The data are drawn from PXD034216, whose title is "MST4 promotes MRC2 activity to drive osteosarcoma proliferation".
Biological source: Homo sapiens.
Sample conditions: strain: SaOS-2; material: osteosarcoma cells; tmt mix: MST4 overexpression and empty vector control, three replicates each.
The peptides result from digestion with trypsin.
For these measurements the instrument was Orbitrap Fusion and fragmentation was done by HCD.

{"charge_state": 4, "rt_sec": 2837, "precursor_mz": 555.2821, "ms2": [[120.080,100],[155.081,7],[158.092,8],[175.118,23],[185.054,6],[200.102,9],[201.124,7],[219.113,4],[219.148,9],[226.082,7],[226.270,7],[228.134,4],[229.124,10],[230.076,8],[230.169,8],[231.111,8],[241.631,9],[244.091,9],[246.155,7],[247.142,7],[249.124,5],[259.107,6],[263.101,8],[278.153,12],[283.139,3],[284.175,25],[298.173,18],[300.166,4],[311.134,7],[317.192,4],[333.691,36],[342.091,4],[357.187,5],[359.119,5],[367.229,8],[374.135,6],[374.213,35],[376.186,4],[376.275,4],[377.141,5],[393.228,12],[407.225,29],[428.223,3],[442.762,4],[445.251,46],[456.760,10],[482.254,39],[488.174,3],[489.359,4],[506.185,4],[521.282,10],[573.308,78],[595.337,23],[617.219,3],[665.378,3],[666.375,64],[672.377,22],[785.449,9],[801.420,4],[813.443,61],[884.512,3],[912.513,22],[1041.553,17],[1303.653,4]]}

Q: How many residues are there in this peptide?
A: It has 18 residues.

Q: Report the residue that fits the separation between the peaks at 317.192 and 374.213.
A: The distance between the peaks is 57.021, which fits the residue mass of glycine (G), 57.021.

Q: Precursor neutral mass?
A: Applying (m/z − 1.00728) × 4 yields 2217.099 Da.

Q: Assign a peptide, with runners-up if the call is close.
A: (tmt)-HDIAFVEFDNEVQAGAAR
Certainty: very high, 99%

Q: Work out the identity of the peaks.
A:
immonium F: 120.080
y1-NH3: 158.092
y1: 175.118
int. QA: 200.102
int. AF: 219.113
int. FV-CO: 219.148
int. NE-H2O: 226.082
int. VQ: 228.134
int. DN: 230.076
tag ion: 230.169
b2²⁺: 241.631
int. NE: 244.091
y2: 246.155
int. FV: 247.142
int. FD: 263.101
b3²⁺: 298.173
y3-NH3: 300.166
y3: 317.192
b4²⁺: 333.691
y4-NH3: 357.187
int. DNE: 359.119
b1: 367.229
y4: 374.213
int. FVE: 376.186
b5²⁺: 407.225
y5-NH3: 428.223
y5: 445.251
b6²⁺: 456.760
b2: 482.254
int. EFDN: 506.185
b7²⁺: 521.282
y6: 573.308
b3: 595.337
b4: 666.375
y7: 672.377
a5: 785.449
y8: 801.420
b5: 813.443
a6: 884.512
b6: 912.513
b7: 1041.553
b9: 1303.653

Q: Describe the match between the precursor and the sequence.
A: The calculated value is m/z 555.2827, and the resulting error is -1.1 ppm.

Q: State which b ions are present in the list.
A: b1, b2, b3, b4, b5, b6, b7 and b9.

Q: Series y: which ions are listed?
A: y1, y2, y3, y4, y5, y6, y7 and y8.

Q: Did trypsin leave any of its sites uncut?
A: No missed sites.